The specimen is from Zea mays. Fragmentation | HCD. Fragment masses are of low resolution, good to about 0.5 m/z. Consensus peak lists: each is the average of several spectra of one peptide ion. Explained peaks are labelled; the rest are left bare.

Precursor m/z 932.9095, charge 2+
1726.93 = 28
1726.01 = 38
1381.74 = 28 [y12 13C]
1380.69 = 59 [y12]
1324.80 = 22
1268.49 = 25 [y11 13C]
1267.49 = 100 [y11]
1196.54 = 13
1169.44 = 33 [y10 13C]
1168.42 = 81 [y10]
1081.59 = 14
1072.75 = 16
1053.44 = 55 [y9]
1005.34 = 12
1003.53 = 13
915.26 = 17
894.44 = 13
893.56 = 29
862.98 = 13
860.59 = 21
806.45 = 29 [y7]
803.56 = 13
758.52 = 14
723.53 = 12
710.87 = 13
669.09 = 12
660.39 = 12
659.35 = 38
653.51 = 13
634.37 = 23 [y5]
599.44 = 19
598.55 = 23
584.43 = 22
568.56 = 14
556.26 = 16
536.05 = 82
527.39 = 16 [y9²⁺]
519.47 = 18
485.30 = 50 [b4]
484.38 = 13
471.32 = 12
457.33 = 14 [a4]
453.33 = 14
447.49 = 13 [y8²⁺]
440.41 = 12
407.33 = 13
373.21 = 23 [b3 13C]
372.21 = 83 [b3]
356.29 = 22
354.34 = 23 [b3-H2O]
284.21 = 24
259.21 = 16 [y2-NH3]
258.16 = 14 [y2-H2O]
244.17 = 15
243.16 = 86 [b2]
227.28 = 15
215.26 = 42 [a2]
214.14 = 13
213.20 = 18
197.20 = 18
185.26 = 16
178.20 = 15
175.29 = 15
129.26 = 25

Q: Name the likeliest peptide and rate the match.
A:
1. LEEILVDC[Carbamidomethyl]SGDDNEEK [near certain]

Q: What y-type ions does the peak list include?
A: y5, y7, y8, y9, y10, y11 and y12.

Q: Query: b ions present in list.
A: b2, b3 and b4.

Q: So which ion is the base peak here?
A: At m/z 1267.49: y11, corresponding to the last 11 residues (VDCSGDDNEEK), charge 1+.

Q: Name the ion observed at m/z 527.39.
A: m/z 527.39 corresponds to y9²⁺, i.e. the last 9 residues (CSGDDNEEK), charge 2+.